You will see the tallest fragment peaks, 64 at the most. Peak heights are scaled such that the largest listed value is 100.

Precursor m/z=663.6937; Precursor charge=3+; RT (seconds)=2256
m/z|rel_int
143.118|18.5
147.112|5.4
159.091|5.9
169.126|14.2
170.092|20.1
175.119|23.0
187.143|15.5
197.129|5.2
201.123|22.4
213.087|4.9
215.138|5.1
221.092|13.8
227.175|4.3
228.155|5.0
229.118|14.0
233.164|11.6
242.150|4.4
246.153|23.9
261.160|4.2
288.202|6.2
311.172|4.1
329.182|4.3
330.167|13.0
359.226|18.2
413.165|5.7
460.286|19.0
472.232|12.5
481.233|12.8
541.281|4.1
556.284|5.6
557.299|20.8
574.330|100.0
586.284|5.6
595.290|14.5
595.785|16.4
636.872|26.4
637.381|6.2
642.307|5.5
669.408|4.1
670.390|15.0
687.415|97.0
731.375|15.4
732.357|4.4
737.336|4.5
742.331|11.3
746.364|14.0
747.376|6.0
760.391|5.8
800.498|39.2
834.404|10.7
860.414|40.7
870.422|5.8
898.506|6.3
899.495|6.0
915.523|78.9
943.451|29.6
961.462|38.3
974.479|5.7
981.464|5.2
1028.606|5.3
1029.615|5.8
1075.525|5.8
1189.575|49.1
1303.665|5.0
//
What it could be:
1) YGVKPDAETLDILNTIAR (confidence 0.99)
Error: +0.7 ppm; Backbone bonds with an ion: 11 of 17; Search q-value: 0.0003; Protein match: Universal stress protein family (MUK42_18648, A0A9E7ENG1); Neutral mass: 1988.059 Da
Fragment assignments: 175.119 -> y1, 187.143 -> int TL-CO, 197.129 -> int TL-H2O, 201.123 -> int LD-CO, 213.087 -> int PD, 215.138 -> int TL, 221.092 -> b2, 227.175 -> int IL, 229.118 -> int LD, 246.153 -> y2, 311.172 -> int LNT-H2O, 329.182 -> int LNT, 330.167 -> int TLD, 413.165 -> int PDAE, 460.286 -> y4, 472.232 -> b9-H2O^2, 481.233 -> b9^2, 557.299 -> y5-NH3, 574.330 -> y5, 586.284 -> b11-H2O^2, 595.290 -> b11^2, 669.408 -> y6-H2O, 670.390 -> y6-NH3, 687.415 -> y6, 731.375 -> b7, 800.498 -> y7, 860.414 -> b8, 898.506 -> y8-NH3, 915.523 -> y8, 943.451 -> b9-H2O, 961.462 -> b9, 1028.606 -> y9, 1029.615 -> y9+i, 1189.575 -> b11

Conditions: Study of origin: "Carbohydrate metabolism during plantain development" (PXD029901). Sample from Musa AAB Group. Sample details: material: fruit pulp; extract: phenol extraction, ammonium acetate precipitation, tryptic digest. Protein cleavage by trypsin. The instrument was Q Exactive.